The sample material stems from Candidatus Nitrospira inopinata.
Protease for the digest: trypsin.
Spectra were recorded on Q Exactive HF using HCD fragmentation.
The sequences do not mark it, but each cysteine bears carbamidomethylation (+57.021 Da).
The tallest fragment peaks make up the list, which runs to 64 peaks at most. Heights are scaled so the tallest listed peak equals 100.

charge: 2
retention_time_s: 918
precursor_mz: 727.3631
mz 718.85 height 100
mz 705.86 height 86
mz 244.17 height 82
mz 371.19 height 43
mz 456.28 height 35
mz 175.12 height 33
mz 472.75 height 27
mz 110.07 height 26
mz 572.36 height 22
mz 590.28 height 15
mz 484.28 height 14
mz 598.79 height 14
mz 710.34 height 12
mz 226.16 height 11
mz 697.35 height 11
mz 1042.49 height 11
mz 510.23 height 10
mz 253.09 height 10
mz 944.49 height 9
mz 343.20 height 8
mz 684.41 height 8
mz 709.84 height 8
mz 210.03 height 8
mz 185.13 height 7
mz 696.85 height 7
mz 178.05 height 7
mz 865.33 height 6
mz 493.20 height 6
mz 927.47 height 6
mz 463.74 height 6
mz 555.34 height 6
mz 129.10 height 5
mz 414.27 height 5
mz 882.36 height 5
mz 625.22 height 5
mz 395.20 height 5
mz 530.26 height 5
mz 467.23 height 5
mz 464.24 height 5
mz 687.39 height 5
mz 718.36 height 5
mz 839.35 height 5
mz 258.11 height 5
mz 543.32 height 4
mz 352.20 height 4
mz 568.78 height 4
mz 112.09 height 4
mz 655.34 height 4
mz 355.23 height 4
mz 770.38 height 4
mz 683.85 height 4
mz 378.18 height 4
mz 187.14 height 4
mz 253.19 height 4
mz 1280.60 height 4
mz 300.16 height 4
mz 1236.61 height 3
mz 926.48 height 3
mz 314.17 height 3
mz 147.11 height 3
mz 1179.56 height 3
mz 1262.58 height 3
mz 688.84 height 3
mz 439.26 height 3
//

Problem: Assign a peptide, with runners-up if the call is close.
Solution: [Carbamyl]-TIHDQEDQLRR (fairly confident, 85%)

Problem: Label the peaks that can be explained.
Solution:
| m/z | ion |
|---|---|
| 110.07 | immonium H |
| 112.09 | immonium R-17 |
| 175.12 | y1 |
| 253.09 | int. HD |
| 258.11 | int. QE |
| 395.20 | b3 |
| 463.74 | y7-18(2+) |
| 464.24 | y7-17(2+) |
| 472.75 | y7(2+) |
| 510.23 | b4 |
| 530.26 | y8(2+) |
| 555.34 | y4-17 |
| 572.36 | y4 |
| 590.28 | y9-17(2+) |
| 598.79 | y9(2+) |
| 655.34 | y10(2+) |
| 687.39 | y5 |
| 718.36 | precursor-18(2+) |
| 718.85 | precursor-17(2+) |
| 865.33 | b7-17 |
| 882.36 | b7 |
| 926.48 | y7-18 |
| 927.47 | y7-17 |
| 944.49 | y7 |
| 1042.49 | y8-17 |
| 1179.56 | y9-17 |
| 1262.58 | b10-17 |

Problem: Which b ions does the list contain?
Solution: b3, b4 and b7.